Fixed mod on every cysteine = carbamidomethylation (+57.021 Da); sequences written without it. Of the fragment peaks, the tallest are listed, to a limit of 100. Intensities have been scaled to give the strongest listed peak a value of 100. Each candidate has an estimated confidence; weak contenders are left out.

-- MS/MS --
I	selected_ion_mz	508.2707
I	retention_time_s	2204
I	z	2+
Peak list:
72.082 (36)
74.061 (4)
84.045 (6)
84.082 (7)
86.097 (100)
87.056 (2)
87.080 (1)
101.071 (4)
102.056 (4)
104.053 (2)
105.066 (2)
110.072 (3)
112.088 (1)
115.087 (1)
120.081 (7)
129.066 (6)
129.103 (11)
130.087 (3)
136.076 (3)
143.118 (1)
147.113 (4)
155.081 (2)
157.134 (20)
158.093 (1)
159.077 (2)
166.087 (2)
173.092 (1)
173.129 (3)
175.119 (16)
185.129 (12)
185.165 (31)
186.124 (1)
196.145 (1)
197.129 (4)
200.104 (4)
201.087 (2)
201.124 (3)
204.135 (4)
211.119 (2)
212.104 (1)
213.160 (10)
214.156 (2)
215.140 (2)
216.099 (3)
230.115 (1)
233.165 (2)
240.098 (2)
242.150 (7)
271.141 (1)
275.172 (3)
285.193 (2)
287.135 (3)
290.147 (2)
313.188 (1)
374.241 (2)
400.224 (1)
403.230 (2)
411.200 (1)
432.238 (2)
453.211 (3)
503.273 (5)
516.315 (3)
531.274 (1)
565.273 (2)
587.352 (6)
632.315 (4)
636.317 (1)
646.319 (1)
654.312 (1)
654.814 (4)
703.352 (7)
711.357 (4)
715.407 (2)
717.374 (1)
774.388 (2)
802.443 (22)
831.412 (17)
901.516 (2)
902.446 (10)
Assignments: 175.119 [y1]; 432.238 [y3]; 503.273 [y4]; 632.315 [y5]; 703.352 [y6]; 774.388 [y7]; 831.412 [y8]; 902.446 [y9]; 185.129 [b2]; 242.150 [b3]; 313.188 [b4]; 158.093 [y1-NH3]; 157.134 [a2]; 214.156 [a3]; 285.193 [a4]; 101.071 [AG-CO internal]; 129.066 [AG internal]; 173.092 [AE-CO internal]; 200.104 [AGA internal]; 201.087 [AE internal]; 271.141 [AGAA internal]; 84.045 [immonium E-H2O]; 86.097 [immonium L/I]; 102.056 [immonium E]; 112.088 [immonium R-NH3]
Possible peptides:
1. IAGAAEAWAR [0.99]
Modified residues: none; Molecular formula: C45H70N14O13; Bonds covered: 8 of 9; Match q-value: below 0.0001; Protein match: Fmu (Sun) domain protein (Pden_2720, A1B5L0); Neutral mass: 1014.527 Da; Order not shown by the fragments: W8-A9
Likely co-fragmented peptide: IVSQAIIDR (2+), giving 213.160 [b2]; 290.147 [y2]; 403.230 [y3]; 516.315 [y4]; 587.352 [y5]; 715.407 [y6]; 802.443 [y7]; 901.516 [y8]

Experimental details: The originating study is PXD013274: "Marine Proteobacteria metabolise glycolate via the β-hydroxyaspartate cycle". Source species: Paracoccus denitrificans PD1222. Cleavage enzyme: trypsin. Measured on Q Exactive.